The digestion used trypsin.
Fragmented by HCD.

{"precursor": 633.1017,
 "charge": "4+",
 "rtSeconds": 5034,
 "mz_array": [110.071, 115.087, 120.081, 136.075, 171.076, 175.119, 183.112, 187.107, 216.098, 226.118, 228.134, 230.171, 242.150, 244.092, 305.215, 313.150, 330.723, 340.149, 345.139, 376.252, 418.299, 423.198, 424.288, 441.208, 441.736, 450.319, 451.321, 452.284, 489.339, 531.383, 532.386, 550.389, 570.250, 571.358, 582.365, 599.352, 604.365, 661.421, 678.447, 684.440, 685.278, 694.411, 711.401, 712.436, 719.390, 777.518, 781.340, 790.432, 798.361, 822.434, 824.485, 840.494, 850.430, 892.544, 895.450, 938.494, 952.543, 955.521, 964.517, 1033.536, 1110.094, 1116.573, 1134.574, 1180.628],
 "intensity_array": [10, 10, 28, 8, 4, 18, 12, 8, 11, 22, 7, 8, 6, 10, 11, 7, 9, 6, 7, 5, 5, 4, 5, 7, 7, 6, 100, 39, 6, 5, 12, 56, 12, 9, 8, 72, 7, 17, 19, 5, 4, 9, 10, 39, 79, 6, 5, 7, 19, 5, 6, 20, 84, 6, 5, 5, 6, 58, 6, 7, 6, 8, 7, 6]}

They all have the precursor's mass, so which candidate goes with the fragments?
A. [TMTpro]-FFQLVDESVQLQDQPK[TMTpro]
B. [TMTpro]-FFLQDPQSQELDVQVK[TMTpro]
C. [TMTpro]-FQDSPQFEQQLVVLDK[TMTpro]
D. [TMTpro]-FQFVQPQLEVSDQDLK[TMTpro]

Best fit: B

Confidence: confident
Ions assigned: 451.32 y1 | 550.39 y2 | 678.45 y3 | 777.52 y4 | 892.54 y5 | 452.28 b1 | 599.35 b2 | 712.44 b3 | 840.49 b4 | 955.52 b5 | 1180.63 b7 | 661.42 y3-NH3 | 938.49 b5-NH3 | 424.29 a1 | 571.36 a2 | 684.44 a3 | 216.10 internal-QS | 226.12 internal-PQ | 228.13 internal-VQ | 242.15 internal-LQ | 244.09 internal-QD | 313.15 internal-PQS | 345.14 internal-SQE | 441.21 internal-PQSQ | 570.25 internal-PQSQE | 120.08 immonium F | 305.22 whole tag